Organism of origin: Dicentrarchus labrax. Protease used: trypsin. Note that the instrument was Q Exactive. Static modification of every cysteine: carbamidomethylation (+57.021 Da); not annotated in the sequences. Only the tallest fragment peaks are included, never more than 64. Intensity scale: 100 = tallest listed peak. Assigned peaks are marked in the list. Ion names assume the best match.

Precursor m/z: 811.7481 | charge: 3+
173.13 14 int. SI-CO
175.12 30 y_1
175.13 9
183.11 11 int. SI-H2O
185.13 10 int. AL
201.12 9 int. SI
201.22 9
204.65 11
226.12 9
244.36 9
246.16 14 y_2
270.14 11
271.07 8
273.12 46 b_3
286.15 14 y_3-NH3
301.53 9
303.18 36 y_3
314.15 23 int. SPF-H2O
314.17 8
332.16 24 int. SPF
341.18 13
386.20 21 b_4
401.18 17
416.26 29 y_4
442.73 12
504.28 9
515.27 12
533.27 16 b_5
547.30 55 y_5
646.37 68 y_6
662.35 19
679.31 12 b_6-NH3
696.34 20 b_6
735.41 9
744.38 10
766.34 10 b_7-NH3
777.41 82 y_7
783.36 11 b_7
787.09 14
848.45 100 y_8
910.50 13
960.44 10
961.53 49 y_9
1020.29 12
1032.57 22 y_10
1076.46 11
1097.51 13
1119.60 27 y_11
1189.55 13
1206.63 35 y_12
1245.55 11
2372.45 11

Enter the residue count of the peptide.
It has 23 residues.

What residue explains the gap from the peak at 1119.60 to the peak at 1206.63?
The distance between the peaks is 87.03, which fits the residue mass of serine (S), 87.03.

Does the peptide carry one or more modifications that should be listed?
Nope.

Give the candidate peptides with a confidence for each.
TGNIFYSPFSISSALAMVMLGAR
How sure: 0.99

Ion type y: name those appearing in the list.
y1, y2, y3, y4, y5, y6, y7, y8, y9, y10, y11 and y12.